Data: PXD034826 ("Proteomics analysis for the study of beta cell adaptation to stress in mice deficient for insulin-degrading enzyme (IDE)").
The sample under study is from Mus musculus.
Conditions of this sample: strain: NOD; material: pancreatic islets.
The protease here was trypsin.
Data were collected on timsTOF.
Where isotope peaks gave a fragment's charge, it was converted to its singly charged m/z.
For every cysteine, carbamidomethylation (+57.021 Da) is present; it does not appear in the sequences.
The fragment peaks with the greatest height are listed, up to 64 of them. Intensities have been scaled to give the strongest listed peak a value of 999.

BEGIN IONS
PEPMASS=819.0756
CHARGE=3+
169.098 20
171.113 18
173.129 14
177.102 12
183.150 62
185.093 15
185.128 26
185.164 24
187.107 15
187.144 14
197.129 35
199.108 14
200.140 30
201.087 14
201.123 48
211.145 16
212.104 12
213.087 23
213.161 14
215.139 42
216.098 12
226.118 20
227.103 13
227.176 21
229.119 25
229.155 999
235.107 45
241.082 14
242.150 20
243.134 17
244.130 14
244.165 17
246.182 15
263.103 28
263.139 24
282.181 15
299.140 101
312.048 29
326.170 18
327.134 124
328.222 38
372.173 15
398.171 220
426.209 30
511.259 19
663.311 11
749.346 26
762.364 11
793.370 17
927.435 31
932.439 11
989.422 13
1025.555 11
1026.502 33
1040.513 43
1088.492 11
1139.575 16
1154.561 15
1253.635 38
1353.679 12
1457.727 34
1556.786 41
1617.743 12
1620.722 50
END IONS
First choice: YYALCGFGGVLSCGLTHTAVVPL
ID confidence: 90%
Alternative assignments: none found
Modifications: only the fixed ones
Chemical formula: C112H171N27O31S2
Calculated mass: 2454.2076 Da
Precursor mass error: -1.1 ppm
Share of listed intensity explained: 65%
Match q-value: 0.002
Taxon: Mus musculus
Neutral mass: 2454.205 Da
Order taken from the database: C5-G9, L11-V20, P22-L23
Marked peaks:
ion	m/z
y2	229.155
y3	328.222
b2	327.134
b3	398.171
b4	511.259
b9	989.422
b10	1088.492
y2-H2O	211.145
a2	299.140
internal GL	171.113
internal LS-CO	173.129
internal AL	185.128
internal VL-CO	185.164
internal LT-CO	187.144
internal VP	197.129
internal LS	201.123
internal VL	213.161
internal LT	215.139
internal YA	235.107